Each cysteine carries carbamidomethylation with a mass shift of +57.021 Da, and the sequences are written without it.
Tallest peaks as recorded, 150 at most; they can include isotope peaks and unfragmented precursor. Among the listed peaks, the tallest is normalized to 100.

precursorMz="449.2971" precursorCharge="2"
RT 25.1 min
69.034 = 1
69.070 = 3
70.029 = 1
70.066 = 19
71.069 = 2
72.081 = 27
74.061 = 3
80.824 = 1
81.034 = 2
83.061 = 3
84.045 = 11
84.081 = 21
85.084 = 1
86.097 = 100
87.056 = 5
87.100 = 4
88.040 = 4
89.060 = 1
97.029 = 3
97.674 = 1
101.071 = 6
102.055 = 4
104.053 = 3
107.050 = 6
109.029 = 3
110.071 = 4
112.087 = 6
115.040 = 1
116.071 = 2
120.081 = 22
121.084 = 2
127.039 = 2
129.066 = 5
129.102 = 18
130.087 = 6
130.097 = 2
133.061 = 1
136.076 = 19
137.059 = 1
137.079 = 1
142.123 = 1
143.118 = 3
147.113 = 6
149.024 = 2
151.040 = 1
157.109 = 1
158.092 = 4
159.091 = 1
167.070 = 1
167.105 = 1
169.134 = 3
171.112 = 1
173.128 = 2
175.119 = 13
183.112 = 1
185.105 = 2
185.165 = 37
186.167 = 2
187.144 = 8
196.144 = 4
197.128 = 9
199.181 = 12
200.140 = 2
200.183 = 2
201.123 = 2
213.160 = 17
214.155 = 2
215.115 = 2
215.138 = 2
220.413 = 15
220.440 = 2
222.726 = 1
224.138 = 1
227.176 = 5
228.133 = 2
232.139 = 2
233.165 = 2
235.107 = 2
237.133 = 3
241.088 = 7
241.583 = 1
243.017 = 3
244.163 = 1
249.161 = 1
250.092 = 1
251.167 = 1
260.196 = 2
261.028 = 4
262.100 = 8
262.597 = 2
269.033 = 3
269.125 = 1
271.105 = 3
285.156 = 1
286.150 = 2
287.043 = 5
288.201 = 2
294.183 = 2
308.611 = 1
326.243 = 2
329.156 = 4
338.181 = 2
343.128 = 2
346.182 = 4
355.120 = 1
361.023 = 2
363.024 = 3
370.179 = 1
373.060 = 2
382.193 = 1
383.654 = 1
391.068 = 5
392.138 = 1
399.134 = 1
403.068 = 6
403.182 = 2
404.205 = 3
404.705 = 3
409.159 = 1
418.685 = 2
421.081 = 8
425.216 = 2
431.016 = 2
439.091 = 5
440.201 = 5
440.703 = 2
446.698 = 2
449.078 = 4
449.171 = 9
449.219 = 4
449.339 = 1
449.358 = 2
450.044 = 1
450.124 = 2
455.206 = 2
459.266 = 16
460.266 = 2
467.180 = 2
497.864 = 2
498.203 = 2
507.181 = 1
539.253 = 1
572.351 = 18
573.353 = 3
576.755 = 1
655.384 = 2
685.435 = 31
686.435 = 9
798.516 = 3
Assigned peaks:
175.12  y1 +R
232.14  y2 +G
346.18  y3 +N
459.27  y4 +L
572.35  y5 +I
685.44  y6 +I
798.52  y7 +I
213.16  b2 +VI
326.24  b3 +I
157.11  y1-18
158.09  y1-17
215.12  y2-17
329.16  y3-17
185.17  a2
199.18  internal II-28
200.14  internal LN-28
227.18  internal II
228.13  internal LN
285.16  internal LNG
72.08  immonium V
86.10  immonium L/I
87.06  immonium N
112.09  immonium R-17
87.10  immonium L/I M+1
186.17  a2 M+1
200.18  internal II-28 M+1
460.27  y4 M+1
573.35  y5 M+1
686.44  y6 M+1
Candidates:
1. VIIILNGR - 99%
Modifications: none | Chemical formula: C41H76N12O10 | Calculated mass: 896.5807 Da | Mass error: -1.2 ppm | Backbone bonds with an ion: 7 of 7 | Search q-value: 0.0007 | Species: Plasmodium falciparum | Measured neutral mass: 896.580 Da | Order taken from the database: none

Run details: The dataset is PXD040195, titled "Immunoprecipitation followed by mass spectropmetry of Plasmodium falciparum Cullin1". Sample: Plasmodium falciparum 3D7. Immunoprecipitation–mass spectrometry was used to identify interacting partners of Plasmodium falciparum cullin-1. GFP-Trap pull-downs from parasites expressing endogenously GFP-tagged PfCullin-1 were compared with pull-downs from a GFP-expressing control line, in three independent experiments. Enzyme used for proteolysis: trypsin. Instrument and fragmentation method: Q Exactive HF, HCD.